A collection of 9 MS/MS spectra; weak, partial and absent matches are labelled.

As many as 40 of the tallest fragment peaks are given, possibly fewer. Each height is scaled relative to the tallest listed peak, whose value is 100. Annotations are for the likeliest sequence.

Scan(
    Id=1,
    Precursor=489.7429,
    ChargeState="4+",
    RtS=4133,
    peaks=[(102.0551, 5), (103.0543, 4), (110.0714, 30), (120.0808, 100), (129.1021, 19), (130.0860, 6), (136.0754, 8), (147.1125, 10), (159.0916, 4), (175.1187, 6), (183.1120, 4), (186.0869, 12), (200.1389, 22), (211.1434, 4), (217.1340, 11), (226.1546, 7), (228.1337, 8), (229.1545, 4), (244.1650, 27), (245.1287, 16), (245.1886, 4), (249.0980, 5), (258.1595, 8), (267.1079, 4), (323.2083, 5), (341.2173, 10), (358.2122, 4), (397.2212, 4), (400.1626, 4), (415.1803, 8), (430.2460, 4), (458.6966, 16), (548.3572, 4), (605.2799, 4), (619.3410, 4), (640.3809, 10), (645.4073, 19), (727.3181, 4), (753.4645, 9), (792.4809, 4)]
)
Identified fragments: y1 at 147.1125, y2 at 244.1650, y5 at 619.3410, y1-H2O at 129.1021, y1-NH3 at 130.0860, y2-H2O at 226.1546, int(IP) at 211.1434, int(EH-H2O) at 249.0980, int(EH) at 267.1079, int(HFD) at 400.1626, immonium E at 102.0551, immonium H at 110.0714, immonium F at 120.0808
Proposed peptides: {"FNEHLDTLTEHFDIPK": "60%", "none of these": "40%"}

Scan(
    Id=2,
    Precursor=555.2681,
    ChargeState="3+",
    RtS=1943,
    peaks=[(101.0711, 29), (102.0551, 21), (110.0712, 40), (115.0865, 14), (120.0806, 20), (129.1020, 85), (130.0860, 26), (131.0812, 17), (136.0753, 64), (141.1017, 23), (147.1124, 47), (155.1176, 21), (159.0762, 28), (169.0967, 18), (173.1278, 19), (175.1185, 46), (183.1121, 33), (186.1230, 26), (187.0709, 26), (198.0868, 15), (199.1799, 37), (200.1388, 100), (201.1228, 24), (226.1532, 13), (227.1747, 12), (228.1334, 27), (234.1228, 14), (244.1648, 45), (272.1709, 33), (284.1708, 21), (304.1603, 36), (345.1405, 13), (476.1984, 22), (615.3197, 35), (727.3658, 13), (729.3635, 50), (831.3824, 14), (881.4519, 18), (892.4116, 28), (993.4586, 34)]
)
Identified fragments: y1 at 147.1124, y2 at 284.1708, y7 at 892.4116, y8 at 993.4586, b2 at 228.1334, y1-H2O at 129.1020, y1-NH3 at 130.0860, a2 at 200.1388, int(GTGE) at 345.1405, immonium Q at 101.0711, immonium E at 102.0551, immonium H at 110.0712, immonium Y at 136.0753
Proposed peptides: {"NLGTGEVTYSTQEHK": "90%"}
Molecular formula: C70H110N20O27 | Share of listed intensity explained: 44%

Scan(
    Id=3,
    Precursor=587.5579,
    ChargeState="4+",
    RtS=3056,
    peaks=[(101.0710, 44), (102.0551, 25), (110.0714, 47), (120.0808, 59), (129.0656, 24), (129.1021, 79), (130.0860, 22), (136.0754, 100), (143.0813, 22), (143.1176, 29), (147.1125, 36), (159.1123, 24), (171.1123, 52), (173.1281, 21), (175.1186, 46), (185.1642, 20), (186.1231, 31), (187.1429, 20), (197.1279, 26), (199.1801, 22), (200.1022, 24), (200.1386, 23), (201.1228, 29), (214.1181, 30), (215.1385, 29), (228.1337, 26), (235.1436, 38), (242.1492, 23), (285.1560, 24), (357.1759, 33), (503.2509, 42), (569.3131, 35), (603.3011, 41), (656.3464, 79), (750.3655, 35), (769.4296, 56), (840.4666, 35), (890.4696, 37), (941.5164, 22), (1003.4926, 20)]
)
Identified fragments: y1 at 175.1186, y5 at 569.3131, y6 at 656.3464, y7 at 769.4296, y8 at 840.4666, y9 at 941.5164, b9-H2O at 1003.4926, a1 at 102.0551, a2 at 215.1385, int(AGA) at 200.1022, int(VAG) at 228.1337, immonium Q at 101.0710, immonium H at 110.0714
Proposed peptides: {"ELIHQQNASVAGASTALSGLHSR": "90%"}
Molecular formula: C98H163N33O34 | Share of listed intensity explained: 34%

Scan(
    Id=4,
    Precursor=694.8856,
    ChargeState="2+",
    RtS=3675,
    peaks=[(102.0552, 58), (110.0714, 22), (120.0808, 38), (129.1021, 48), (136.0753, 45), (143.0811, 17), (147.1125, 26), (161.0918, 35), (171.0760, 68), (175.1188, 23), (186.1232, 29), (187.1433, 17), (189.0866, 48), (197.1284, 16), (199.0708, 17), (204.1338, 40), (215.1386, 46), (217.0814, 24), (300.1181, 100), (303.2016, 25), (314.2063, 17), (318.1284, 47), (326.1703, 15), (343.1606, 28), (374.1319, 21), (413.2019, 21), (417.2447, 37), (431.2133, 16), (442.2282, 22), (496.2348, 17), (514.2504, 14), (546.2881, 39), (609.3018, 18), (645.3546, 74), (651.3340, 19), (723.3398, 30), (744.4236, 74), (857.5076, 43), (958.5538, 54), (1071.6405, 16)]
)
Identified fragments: y1 at 147.1125, y2 at 204.1338, y3 at 303.2016, y4 at 417.2447, y5 at 546.2881, y8 at 857.5076, y9 at 958.5538, y10 at 1071.6405, b2 at 189.0866, b3 at 318.1284, b4 at 431.2133, y1-H2O at 129.1021, y2-H2O at 186.1232, b2-H2O at 171.0760, b3-H2O at 300.1181, b4-H2O at 413.2019, b5-H2O at 514.2504, a2 at 161.0918, int(LT-CO) at 187.1433, int(LT-H2O) at 197.1284, int(SE-H2O) at 199.0708, int(LT) at 215.1386, int(SE) at 217.0814, int(TLV) at 314.2063, int(VEN) at 343.1606, int(VVEN) at 442.2282, immonium E at 102.0552
Proposed peptides: {"TSELTLVVENVGK": "99%"}
Molecular formula: C60H105N15O22 | Share of listed intensity explained: 70%

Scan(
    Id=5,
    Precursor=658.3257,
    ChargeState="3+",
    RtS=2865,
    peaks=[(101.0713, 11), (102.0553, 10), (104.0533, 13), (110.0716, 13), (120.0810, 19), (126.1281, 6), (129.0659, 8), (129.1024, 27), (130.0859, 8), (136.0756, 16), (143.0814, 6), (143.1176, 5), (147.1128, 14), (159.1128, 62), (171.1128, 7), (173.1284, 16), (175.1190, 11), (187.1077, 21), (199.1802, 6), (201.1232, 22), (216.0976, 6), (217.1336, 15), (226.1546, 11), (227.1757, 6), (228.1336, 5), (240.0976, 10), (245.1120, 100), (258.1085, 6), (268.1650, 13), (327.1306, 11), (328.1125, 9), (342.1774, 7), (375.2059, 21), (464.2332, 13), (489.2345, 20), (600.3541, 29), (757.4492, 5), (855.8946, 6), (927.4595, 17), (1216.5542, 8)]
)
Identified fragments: y1 at 147.1128, y3 at 375.2059, y5 at 600.3541, y8 at 927.4595, y8 2+ at 464.2332, y11 at 1216.5542, b2 at 187.1077, y1-H2O at 129.1024, y1-NH3 at 130.0859, a2 at 159.1128, int(DPD) at 328.1125, immonium Q at 101.0713, immonium E at 102.0553, immonium M at 104.0533
Proposed peptides: {"SVEQSLLSSDPDDPKPMK": "90%"}
Molecular formula: C83H137N21O32S | Share of listed intensity explained: 42%

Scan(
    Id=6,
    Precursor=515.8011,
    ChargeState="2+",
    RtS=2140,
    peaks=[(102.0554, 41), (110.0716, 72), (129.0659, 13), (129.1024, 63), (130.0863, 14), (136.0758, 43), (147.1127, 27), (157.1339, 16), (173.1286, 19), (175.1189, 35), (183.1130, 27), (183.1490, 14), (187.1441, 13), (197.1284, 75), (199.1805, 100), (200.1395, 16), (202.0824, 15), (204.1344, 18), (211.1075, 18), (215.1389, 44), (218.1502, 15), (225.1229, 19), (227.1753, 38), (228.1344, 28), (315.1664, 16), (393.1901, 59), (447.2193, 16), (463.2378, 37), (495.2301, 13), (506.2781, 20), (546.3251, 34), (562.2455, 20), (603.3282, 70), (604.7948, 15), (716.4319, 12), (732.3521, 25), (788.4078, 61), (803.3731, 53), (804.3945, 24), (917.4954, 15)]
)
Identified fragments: y1 at 147.1127, y2 at 218.1502, y6 at 546.3251, y8 at 716.4319, b2 at 228.1344, b3 at 315.1664, y1-H2O at 129.1024, y1-NH3 at 130.0863, b2-NH3 at 211.1075, a2 at 200.1395
Proposed peptides: {"LNSGIGSAIAK": "90%"}
Molecular formula: C44H79N13O15 | Share of listed intensity explained: 19%

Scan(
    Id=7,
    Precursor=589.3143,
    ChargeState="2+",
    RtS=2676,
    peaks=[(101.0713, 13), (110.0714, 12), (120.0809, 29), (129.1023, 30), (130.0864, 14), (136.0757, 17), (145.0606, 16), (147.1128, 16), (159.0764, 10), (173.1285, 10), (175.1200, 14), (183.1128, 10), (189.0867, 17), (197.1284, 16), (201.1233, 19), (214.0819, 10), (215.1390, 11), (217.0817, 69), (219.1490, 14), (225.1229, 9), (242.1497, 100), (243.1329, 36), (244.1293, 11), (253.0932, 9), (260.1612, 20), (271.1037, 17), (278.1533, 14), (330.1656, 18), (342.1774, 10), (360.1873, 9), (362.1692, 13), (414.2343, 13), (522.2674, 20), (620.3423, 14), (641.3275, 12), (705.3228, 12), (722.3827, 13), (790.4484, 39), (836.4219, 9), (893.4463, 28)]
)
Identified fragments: y1 at 147.1128, y2 at 278.1533, y6 at 620.3423, y8 at 790.4484, b2 at 145.0606, y1-H2O at 129.1023, y1-NH3 at 130.0864, b3-H2O at 214.0819, b4-H2O at 271.1037, b8-H2O at 641.3275
Proposed peptides: {"GSSGVGLTAAVMK": "90%"}
Molecular formula: C49H88N14O17S | Share of listed intensity explained: 23%

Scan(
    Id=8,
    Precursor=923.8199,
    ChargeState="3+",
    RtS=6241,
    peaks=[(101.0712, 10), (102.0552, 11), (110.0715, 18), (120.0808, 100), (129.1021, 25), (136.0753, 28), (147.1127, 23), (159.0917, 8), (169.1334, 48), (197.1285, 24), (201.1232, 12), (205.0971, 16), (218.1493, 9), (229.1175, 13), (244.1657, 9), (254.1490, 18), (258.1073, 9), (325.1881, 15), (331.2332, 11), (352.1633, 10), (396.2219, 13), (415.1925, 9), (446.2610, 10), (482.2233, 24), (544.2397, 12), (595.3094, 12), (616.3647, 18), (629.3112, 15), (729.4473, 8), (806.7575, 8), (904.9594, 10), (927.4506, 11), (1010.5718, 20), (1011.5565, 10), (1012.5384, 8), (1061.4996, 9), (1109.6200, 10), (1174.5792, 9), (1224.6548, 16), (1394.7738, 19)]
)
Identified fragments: y1 at 147.1127, y2 at 218.1493, y3 at 331.2332, y4 at 446.2610, y6 at 616.3647, y7 at 729.4473, y10 at 1010.5718, y11 at 1109.6200, y12 at 1224.6548, y14 at 1394.7738, y18 2+ at 904.9594, b2 at 205.0971, b3 at 352.1633, y1-H2O at 129.1021, y2-NH3 at 201.1232, int(PV-CO) at 169.1334, int(PV) at 197.1285, int(EV) at 229.1175, int(PVG) at 254.1490, int(PVGA) at 325.1881, int(PVGAA) at 396.2219, immonium E at 102.0552, immonium H at 110.0715, immonium F at 120.0808
Proposed peptides: {"FGFPVGAATLADEVGIDVGSHIAVDLAK": "90%"}
Molecular formula: C126H197N31O39 | Share of listed intensity explained: 71%

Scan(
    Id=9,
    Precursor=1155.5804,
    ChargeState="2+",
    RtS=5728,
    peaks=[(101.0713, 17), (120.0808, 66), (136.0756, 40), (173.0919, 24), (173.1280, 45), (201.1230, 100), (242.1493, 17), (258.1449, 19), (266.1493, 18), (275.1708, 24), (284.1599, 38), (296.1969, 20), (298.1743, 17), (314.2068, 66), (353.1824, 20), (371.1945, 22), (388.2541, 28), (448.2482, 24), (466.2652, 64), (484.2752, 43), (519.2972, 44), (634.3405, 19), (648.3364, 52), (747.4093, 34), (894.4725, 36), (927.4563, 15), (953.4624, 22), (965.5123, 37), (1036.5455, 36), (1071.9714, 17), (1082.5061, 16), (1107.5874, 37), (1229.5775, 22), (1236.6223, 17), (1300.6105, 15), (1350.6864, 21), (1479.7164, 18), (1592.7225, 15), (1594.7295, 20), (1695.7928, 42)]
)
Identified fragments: y2 at 275.1708, y3 at 388.2541, y4 at 519.2972, y5 at 648.3364, y6 at 747.4093, y7 at 894.4725, y8 at 965.5123, y9 at 1036.5455, y10 at 1107.5874, y11 at 1236.6223, y12 at 1350.6864, y13 at 1479.7164, y14 at 1594.7295, y15 at 1695.7928, b2 at 201.1230, b3 at 314.2068, y2-NH3 at 258.1449, b3-H2O at 296.1969, b5-H2O at 484.2752, a2 at 173.1280, int(LQ) at 242.1493, immonium Q at 101.0713, immonium F at 120.0808
Proposed peptides: {"SLISTITDENEAAAFVEMLQK": "99%"}
Molecular formula: C100H164N24O36S | Share of listed intensity explained: 67%

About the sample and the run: Species of origin: Drosophila melanogaster. The protease here was trypsin. Measured on Q Exactive (HCD).